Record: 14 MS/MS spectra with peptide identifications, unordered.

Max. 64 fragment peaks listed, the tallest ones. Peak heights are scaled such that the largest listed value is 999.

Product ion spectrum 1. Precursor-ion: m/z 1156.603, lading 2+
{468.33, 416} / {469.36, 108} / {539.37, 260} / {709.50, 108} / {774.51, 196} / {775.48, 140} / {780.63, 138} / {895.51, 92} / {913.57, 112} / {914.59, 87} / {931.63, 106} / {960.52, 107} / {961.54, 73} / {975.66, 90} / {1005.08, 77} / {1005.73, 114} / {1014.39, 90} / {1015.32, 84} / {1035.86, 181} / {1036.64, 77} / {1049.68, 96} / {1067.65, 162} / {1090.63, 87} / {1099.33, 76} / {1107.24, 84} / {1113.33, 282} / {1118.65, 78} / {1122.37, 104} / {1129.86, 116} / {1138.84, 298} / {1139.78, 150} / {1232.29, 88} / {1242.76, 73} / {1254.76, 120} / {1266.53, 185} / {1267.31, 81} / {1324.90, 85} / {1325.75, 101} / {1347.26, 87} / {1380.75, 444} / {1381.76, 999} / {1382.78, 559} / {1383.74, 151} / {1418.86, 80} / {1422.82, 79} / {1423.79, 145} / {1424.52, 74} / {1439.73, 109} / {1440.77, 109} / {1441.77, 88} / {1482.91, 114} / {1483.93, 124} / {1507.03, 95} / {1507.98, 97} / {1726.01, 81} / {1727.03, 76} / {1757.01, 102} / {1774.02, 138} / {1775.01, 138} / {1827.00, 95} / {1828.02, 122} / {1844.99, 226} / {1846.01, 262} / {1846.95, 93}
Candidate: MATLGLDQTPEEFVAGLAPPVR
Estimated confidence: very likely, 90%
Runners-up: -
Intensity explained: 44%
Neutral mass: 2311.191 Da
Residues the ladder does not order: M1-T3, L4-L6, D7-Q8, P10-V14, G16-L17, P19-R22
Peak assignments:
y4+: 468.33
y4+ isotope: 469.36
y5+: 539.37
y7+: 709.50
y8+: 780.63
b9-H2O+: 913.57
b9+: 931.63
y19++: 1005.08
y13+: 1381.76
y13+ isotope: 1382.78
y14+: 1482.91
y14+ isotope: 1483.93
y16+: 1726.01
y16+ isotope: 1727.03
b17+: 1774.02
b17+ isotope: 1775.01
b18-H2O+: 1827.00
b18-NH3+: 1828.02
b18+: 1844.99
b18+ isotope: 1846.01

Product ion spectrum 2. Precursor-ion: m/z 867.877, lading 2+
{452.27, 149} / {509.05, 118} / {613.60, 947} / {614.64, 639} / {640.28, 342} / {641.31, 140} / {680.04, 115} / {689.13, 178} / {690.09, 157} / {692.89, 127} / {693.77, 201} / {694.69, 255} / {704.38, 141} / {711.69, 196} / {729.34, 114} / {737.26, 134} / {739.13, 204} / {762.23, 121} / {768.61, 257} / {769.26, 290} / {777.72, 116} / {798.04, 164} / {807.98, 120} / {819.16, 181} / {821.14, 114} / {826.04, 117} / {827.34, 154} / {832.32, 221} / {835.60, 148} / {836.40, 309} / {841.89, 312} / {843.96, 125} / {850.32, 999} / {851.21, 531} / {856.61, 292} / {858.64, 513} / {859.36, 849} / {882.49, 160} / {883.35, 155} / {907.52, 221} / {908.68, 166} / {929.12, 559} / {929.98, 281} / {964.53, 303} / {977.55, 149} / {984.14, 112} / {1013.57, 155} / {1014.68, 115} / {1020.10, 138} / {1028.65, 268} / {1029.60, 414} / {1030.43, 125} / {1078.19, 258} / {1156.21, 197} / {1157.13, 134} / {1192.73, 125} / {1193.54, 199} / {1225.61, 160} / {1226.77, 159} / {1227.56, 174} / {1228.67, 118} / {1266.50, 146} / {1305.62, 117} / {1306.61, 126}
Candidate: QADNNYM(+15.99)LEGMAAYK
Estimated confidence: near certain, 99%
Runners-up: -
Intensity explained: 17%
Neutral mass: 1733.739 Da
Residues the ladder does not order: Q1-N4, N5-Y6, G10-M11, A12-K15
Peak assignments:
y4+: 452.27
y6+: 640.28
y6+ isotope: 641.31
b6-NH3+: 689.13
y7+: 769.26
p-H2O++: 858.64
y8+: 882.49
y9+: 1029.60
y9+ isotope: 1030.43
b11-NH3+: 1266.50
y11+: 1306.61

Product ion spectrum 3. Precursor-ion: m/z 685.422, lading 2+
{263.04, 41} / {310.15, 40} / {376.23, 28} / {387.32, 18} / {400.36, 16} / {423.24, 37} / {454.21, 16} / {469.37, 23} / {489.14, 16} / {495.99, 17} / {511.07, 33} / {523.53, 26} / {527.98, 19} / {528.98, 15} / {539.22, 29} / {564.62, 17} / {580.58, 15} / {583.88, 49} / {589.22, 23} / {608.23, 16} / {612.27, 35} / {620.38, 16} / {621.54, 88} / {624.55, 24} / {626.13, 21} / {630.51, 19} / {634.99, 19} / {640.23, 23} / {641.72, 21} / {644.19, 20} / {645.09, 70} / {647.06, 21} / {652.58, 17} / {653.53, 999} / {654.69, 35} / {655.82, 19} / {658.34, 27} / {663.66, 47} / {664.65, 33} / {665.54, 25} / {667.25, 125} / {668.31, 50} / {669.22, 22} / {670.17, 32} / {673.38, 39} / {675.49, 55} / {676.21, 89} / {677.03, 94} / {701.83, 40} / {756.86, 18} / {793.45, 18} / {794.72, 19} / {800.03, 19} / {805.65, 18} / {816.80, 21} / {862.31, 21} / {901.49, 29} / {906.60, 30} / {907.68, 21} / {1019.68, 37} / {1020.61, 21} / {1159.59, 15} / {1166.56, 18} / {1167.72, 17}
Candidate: KALRPGAVILM(+15.99)GK
Estimated confidence: very likely, 90%
Runners-up: -
Intensity explained: 8%
Neutral mass: 1368.829 Da
Residues the ladder does not order: A2-R4, P5-I9, M11-K13
Peak assignments:
b4+: 469.37
y12++: 621.54
y9+: 901.49
b9+: 906.60
b9+ isotope: 907.68
b10+: 1019.68
b10+ isotope: 1020.61

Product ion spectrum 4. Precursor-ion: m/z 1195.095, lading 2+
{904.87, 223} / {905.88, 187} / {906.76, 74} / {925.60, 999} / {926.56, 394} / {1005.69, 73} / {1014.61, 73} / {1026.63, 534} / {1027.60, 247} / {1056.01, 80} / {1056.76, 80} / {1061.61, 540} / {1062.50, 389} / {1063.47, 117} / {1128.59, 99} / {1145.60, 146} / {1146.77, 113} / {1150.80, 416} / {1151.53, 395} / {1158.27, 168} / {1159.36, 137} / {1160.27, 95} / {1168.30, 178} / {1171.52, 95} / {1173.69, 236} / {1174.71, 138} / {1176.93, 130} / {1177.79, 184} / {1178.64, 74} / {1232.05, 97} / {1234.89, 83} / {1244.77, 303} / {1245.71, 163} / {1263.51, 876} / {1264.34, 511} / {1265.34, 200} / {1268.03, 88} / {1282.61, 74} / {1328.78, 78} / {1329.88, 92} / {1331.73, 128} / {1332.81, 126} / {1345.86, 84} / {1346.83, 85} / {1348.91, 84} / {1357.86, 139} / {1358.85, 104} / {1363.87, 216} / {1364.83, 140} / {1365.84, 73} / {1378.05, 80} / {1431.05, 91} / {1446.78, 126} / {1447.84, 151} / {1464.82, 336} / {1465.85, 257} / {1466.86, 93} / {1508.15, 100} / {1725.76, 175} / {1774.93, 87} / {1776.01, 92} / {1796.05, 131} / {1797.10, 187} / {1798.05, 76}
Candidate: GQYNMPIDLLAFTPPEAADAVR
Estimated confidence: very likely, 90%
Runners-up: -
Intensity explained: 42%
Neutral mass: 2388.175 Da
Residues the ladder does not order: G1-M5, P6-L9, P14-R22
Peak assignments:
y9+: 925.60
y9+ isotope: 926.56
b9-H2O+: 1014.61
y10+: 1026.63
y10+ isotope: 1027.60
b10-NH3+: 1128.59
b10+: 1145.60
b10+ isotope: 1146.77
y11+: 1173.69
y11+ isotope: 1174.71
y12+: 1244.77
y12+ isotope: 1245.71
b12-H2O+: 1345.86
b12-NH3+: 1346.83
y13+: 1357.86
y13+ isotope: 1358.85
b12+: 1363.87
b12+ isotope: 1364.83
b13-H2O+: 1446.78
b13-NH3+: 1447.84
b13+: 1464.82
b13+ isotope: 1465.85
y17+: 1796.05

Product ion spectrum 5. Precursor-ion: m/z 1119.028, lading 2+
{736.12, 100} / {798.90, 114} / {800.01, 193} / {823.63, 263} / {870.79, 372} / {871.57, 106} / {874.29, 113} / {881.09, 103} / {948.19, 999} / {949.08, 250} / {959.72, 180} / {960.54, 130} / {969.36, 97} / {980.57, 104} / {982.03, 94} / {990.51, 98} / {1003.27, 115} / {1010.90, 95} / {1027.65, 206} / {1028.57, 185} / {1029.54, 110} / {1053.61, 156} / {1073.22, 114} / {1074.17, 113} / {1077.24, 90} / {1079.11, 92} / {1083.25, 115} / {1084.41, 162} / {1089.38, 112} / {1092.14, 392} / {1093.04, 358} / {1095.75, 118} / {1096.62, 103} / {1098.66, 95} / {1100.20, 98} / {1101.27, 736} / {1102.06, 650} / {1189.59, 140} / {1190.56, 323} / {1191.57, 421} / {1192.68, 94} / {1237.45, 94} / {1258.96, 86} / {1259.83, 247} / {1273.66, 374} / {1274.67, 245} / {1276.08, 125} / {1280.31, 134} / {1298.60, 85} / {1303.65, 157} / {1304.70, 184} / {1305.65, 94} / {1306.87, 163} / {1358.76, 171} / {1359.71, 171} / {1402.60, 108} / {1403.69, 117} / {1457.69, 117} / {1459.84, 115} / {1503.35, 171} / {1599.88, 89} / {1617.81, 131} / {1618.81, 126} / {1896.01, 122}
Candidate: LYSLDAGDVIHC(+57.02)LC(+57.02)FSPNR
Estimated confidence: very likely, 90%
Runners-up: -
Intensity explained: 14%
Neutral mass: 2236.041 Da
Residues the ladder does not order: L1-L4, A6-D8, C12-L13, F15-R19
Peak assignments:
y14++: 823.63
y15++: 881.09
y8+: 1053.61
y9+: 1190.56
y10+: 1303.65
y11+: 1402.60
y11+ isotope: 1403.69
b13+: 1457.69
b14-H2O+: 1599.88
b14+: 1617.81
b14+ isotope: 1618.81

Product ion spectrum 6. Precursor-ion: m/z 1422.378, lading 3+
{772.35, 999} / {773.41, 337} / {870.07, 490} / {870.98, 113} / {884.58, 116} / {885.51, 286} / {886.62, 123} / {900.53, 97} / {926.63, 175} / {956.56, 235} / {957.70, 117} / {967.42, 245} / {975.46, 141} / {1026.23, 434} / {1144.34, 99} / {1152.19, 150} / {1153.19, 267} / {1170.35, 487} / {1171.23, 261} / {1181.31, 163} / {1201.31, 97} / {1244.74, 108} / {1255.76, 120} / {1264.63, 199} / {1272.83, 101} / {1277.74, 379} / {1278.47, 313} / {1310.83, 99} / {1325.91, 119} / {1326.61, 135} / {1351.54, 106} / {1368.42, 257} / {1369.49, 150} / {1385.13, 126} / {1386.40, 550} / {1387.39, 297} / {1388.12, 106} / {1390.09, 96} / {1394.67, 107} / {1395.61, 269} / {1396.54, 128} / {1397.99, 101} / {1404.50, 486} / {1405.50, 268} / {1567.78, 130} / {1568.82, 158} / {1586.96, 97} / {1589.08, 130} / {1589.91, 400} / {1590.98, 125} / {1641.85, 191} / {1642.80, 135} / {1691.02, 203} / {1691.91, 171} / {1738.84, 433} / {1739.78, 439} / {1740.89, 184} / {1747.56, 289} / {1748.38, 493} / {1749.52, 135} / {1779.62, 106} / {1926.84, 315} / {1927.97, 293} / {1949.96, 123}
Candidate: ALC(+57.02)LLSTNTNPSANQNNLPNIYIPEGEGEALAIPNASDIR
Estimated confidence: very likely, 90%
Runners-up: -
Intensity explained: 44%
Neutral mass: 4264.112 Da
Residues the ladder does not order: A1-N14, Q15-L18, P19-Y22, E25-L31, P34-R40
Peak assignments:
y7+: 772.35
y7+ isotope: 773.41
y17++: 870.07
y8+: 885.51
y8+ isotope: 886.62
y18++: 926.63
y9+: 956.56
y9+ isotope: 957.70
y22++: 1170.35
b23++: 1264.63
y13+ or b13-NH3+: 1326.61
y26++: 1404.50
b15-H2O+: 1567.78
y16+: 1641.85
y16+ isotope: 1642.80
b32++: 1691.02
y17+: 1738.84
y17+ isotope: 1739.78
b33++: 1747.56
b18+: 1926.84
b18+ isotope: 1927.97

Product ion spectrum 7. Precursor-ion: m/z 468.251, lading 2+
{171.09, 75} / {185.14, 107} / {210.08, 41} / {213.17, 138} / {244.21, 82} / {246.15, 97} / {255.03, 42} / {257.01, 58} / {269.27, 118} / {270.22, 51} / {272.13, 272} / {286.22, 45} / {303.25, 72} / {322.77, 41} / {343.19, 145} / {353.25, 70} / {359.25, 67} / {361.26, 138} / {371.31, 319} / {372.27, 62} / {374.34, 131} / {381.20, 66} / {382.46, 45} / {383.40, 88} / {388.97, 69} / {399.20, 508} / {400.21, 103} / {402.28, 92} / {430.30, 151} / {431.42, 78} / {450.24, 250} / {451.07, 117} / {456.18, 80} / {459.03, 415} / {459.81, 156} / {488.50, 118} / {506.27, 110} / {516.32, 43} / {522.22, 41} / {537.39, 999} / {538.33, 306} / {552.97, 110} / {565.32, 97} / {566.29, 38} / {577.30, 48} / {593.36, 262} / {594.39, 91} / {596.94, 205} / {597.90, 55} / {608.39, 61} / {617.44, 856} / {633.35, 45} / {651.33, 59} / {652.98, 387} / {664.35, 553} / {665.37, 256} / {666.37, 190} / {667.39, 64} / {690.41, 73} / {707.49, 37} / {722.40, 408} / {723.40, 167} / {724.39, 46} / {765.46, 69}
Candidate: DGVAYAIAR
Estimated confidence: near certain, 99%
Runners-up: -
Intensity explained: 26%
Neutral mass: 934.487 Da
Residues the ladder does not order: D1-V3, A8-R9
Peak assignments:
a3+: 244.21
y2+: 246.15
b3+: 272.13
b4+: 343.19
y3+: 359.25
y4+: 430.30
p-H2O++: 459.03
b5+: 506.27
b6+: 577.30
y5+: 593.36
y5+ isotope: 594.39
y6+: 664.35
y6+ isotope: 665.37
b7+: 690.41

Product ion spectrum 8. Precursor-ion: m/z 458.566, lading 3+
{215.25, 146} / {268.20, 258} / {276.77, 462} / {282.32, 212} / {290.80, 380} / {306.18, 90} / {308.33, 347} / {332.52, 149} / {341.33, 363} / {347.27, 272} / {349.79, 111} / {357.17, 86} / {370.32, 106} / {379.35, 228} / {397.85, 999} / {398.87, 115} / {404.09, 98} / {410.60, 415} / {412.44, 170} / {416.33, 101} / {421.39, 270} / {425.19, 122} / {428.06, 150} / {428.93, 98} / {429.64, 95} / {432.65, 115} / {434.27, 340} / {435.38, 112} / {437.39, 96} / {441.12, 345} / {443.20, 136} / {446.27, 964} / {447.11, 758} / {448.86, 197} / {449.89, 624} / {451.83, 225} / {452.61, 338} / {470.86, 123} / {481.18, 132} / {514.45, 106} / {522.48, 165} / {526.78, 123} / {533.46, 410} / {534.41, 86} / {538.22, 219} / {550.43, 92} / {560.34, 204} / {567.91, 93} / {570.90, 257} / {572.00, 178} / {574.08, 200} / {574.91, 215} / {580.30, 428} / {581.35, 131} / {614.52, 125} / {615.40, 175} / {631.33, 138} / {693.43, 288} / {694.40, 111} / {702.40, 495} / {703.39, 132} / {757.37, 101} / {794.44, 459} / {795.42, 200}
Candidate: AHSQGVTC(+57.02)VSLSK
Estimated confidence: near certain, 99%
Runners-up: -
Intensity explained: 41%
Neutral mass: 1372.676 Da
Residues the ladder does not order: A1-G5
Peak assignments:
a3+: 268.20
b6++: 290.80
b7++: 341.33
y3+: 347.27
y7++: 397.85
y4-H2O+: 416.33
b8++: 421.39
y4+: 434.27
y4+ isotope: 435.38
p-H2O+++: 452.61
b9++: 470.86
b5+: 481.18
b10++: 514.45
y5+: 533.46
y5+ isotope: 534.41
b11++: 570.90
b6+: 580.30
b6+ isotope: 581.35
b12++: 614.52
y6+: 693.43
y6+ isotope: 694.40
y7+: 794.44
y7+ isotope: 795.42

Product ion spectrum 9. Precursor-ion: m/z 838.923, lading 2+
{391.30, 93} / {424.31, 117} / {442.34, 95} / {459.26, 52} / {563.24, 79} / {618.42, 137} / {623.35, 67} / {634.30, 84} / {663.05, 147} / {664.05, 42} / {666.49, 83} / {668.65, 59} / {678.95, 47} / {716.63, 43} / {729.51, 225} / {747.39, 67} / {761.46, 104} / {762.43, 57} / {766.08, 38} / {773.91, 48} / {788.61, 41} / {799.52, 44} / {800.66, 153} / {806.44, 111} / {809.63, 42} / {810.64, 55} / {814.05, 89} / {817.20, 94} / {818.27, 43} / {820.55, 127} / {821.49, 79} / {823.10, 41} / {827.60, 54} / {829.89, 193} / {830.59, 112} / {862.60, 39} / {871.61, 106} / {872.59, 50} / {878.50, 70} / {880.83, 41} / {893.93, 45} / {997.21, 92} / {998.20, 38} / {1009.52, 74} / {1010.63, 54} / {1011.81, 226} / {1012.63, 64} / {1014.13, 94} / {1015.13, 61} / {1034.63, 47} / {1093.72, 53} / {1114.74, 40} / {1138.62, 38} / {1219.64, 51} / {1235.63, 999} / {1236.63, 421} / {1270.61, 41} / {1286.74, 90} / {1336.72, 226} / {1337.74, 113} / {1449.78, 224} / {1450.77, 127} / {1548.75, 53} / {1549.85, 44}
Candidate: KVLTPEMMLAGDSER
Estimated confidence: near certain, 99%
Runners-up: -
Intensity explained: 56%
Neutral mass: 1675.831 Da
Residues the ladder does not order: G11-D12, S13-R15
Peak assignments:
y3+: 391.30
b4-H2O+: 424.31
b4+: 442.34
y5+: 563.24
y11++: 618.42
y6+: 634.30
y7-H2O+: 729.51
y7+: 747.39
b7+: 799.52
p-H2O++: 829.89
y8+: 878.50
y9+: 1009.52
y9+ isotope: 1010.63
b10+: 1114.74
y10+: 1138.62
y11+: 1235.63
y11+ isotope: 1236.63
b12+: 1286.74
y12+: 1336.72
y12+ isotope: 1337.74
y13+: 1449.78
y13+ isotope: 1450.77
y14+: 1548.75
y14+ isotope: 1549.85

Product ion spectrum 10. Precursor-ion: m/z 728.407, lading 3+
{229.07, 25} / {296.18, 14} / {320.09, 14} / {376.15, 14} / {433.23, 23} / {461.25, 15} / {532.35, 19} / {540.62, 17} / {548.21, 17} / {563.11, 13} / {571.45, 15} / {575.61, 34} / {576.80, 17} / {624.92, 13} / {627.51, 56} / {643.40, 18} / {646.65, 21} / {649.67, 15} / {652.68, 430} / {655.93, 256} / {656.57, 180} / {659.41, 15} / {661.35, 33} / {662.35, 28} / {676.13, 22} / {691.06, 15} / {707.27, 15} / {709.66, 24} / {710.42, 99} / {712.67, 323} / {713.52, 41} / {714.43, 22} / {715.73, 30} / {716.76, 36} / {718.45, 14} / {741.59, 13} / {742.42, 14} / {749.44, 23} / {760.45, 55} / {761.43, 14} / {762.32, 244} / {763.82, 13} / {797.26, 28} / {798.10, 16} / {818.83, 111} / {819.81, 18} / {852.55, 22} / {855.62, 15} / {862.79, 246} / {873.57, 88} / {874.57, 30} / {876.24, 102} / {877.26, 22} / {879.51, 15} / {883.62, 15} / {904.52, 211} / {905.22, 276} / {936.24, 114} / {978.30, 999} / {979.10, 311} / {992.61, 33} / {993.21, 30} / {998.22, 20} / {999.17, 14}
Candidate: DIFGDLVLGDVVVGLDGKPVR
Estimated confidence: very likely, 90%
Runners-up: -
Intensity explained: 59%
Neutral mass: 2182.199 Da
Residues the ladder does not order: D1-I2, D10-R21
Peak assignments:
b2+: 229.07
b4+: 433.23
y12++: 627.51
y19+++: 652.68
y13++: 655.93
b6+: 661.35
y14++: 712.67
b7+: 760.45
b7+ isotope: 761.43
y15++: 762.32
y16++: 818.83
b8+: 873.57
b8+ isotope: 874.57
y17++: 876.24
y18++: 904.52
y19++: 978.30

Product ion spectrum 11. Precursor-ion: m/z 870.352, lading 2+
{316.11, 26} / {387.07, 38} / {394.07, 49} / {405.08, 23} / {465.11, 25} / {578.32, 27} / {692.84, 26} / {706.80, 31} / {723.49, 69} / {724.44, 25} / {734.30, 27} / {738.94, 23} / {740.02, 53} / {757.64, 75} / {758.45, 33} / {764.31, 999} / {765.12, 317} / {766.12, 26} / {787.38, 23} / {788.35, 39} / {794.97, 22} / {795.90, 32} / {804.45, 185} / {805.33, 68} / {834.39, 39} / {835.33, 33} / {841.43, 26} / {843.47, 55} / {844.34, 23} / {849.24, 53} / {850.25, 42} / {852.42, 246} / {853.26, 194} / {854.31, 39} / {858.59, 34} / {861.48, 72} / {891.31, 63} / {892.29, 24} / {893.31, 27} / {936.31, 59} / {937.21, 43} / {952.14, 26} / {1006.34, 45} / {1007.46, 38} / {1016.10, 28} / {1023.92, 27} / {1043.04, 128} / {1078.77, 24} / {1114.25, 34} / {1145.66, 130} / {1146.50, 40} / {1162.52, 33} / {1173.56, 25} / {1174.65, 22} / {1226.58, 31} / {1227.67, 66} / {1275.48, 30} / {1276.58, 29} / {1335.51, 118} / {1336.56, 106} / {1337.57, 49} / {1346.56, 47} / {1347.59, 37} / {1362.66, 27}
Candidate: DMSAPTMDSPELANM(+15.99)N
Estimated confidence: very likely, 90%
Runners-up: -
Intensity explained: 26%
Neutral mass: 1738.689 Da
Residues the ladder does not order: D1-A4, P5-M7, P10-E11, N14-N16
Peak assignments:
b3-H2O+: 316.11
b4-H2O+: 387.07
y3+: 394.07
b4+: 405.08
y4+: 465.11
y5+: 578.32
b7+: 734.30
y7+: 804.45
y7+ isotope: 805.33
b8+: 849.24
y8+: 891.31
y8+ isotope: 892.29
b9+: 936.31
b9+ isotope: 937.21
y9+: 1006.34
b11+: 1162.52
b12+: 1275.48
b12+ isotope: 1276.58
y12+: 1335.51
y12+ isotope: 1336.56
b13+: 1346.56
b13+ isotope: 1347.59

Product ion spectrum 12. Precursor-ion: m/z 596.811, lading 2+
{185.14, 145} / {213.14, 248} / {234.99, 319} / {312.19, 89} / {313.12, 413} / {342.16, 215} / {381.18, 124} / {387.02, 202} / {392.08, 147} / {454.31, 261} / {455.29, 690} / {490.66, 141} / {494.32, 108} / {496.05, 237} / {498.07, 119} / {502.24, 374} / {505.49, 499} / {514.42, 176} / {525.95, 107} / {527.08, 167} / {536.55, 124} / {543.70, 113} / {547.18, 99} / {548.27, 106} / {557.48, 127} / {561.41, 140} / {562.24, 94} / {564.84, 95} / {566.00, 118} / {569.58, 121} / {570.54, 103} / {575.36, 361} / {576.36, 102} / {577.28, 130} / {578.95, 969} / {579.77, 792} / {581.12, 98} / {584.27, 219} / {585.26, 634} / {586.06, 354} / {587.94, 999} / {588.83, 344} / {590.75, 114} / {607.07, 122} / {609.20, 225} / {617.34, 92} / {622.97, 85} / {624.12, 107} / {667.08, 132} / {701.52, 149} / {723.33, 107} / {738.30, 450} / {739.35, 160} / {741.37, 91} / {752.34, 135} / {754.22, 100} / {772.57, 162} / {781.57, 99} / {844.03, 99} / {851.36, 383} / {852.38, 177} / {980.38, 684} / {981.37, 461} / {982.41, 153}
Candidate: VLELEDLM(+15.99)SK
Estimated confidence: near certain, 99%
Runners-up: -
Intensity explained: 35%
Neutral mass: 1191.607 Da
Residues the ladder does not order: V1-L2, M8-K10
Peak assignments:
a2+: 185.14
b2+: 213.14
b3+: 342.16
y3+: 381.18
b4+: 455.29
y8++: 490.66
y4+: 494.32
b5+: 584.27
p-H2O++: 587.94
y5+: 609.20
y6+: 738.30
y6+ isotope: 739.35
y7+: 851.36
y7+ isotope: 852.38
y8+: 980.38
y8+ isotope: 981.37

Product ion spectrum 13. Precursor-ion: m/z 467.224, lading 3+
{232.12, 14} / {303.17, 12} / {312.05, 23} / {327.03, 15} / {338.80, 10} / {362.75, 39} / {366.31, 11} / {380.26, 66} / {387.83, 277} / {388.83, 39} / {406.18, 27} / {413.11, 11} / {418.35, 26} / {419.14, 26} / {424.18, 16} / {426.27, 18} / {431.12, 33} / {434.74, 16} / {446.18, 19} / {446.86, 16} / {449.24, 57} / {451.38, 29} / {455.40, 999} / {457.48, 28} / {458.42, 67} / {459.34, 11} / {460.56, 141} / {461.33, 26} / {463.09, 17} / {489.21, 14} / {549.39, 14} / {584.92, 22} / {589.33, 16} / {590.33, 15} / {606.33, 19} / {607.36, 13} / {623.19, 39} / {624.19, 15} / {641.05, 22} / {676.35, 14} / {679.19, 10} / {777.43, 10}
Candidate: RVVAYSTC(+57.02)C(+57.02)AGR
Estimated confidence: near certain, 99%
Runners-up: -
Intensity explained: 15%
Neutral mass: 1398.650 Da
Residues the ladder does not order: R1-Y5, C8-A10, G11-R12
Peak assignments:
y6++: 362.75
b7-H2O++: 380.26
y7++: 406.18
b8-H2O++ or b8-NH3++: 460.56
b10++: 584.92
y5+: 623.19
y5+ isotope: 624.19

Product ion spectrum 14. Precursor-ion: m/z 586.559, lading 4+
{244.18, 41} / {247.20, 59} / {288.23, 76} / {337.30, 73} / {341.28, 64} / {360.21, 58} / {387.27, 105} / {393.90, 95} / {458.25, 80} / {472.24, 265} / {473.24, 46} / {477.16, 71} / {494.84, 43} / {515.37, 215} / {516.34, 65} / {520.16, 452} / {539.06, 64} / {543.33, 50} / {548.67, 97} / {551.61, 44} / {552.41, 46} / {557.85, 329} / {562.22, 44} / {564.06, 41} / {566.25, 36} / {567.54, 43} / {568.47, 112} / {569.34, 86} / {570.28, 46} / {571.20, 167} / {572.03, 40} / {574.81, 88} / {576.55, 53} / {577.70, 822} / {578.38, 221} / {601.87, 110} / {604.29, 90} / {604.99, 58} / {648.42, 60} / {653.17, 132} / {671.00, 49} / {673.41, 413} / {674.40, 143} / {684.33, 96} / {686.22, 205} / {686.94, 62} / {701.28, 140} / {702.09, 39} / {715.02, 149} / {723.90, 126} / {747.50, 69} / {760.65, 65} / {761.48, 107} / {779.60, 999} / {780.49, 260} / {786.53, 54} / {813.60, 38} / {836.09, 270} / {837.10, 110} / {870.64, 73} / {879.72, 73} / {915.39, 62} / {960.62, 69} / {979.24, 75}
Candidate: IKC(+57.02)PNAGKDFAPEEISAQVLR
Estimated confidence: near certain, 99%
Runners-up: -
Intensity explained: 58%
Neutral mass: 2342.207 Da
Residues the ladder does not order: I1-N5, G7-F10, P12-E13, S16-A17
Peak assignments:
y2+: 288.23
y3+: 387.27
y7++: 393.90
y8++: 458.25
y4+: 515.37
y4+ isotope: 516.34
b14+++: 520.16
b10++: 566.25
y5-H2O+: 568.47
y10++: 571.20
y16+++: 577.70
b11++: 601.87
b18+++: 653.17
y6+: 673.41
y6+ isotope: 674.40
b6+: 684.33
b19+++: 686.22
b13++: 715.02
b20+++: 723.90
b14++: 779.60
y7+: 786.53
b15++: 836.09

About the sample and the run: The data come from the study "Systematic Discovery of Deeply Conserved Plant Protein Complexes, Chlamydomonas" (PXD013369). Species of origin: Chlamydomonas reinhardtii. Co-fractionation mass spectrometry (CF-MS) of Chlamydomonas reinhardtii native protein extracts, used to find conserved plant protein complexes. Whole-organism extract of strain UTEX 90 was separated by size exclusion and by ion exchange chromatography. An attempted nuclear extract of the cell-wall-less strain UTEX 2337 was separated by size exclusion. Each fraction was analysed by LC-MS/MS. Native lysis (liquid N2 grinding, freeze-thaw, NP40 buffer, sonication) or CelLytic PN nuclear extraction; SEC (BioSep-SEC-s4000) or mixed-bed ion exchange (PolyWAX-PolyWAX-PolyCAT); trypsin digestion (SP3 or in solution); C18 desalting; 75 min topspeed CID LC-MS/MS on Orbitrap Fusion or Fusion Lumos. enzyme=trypsin. The fragment scans are low resolution (about ±0.5 m/z).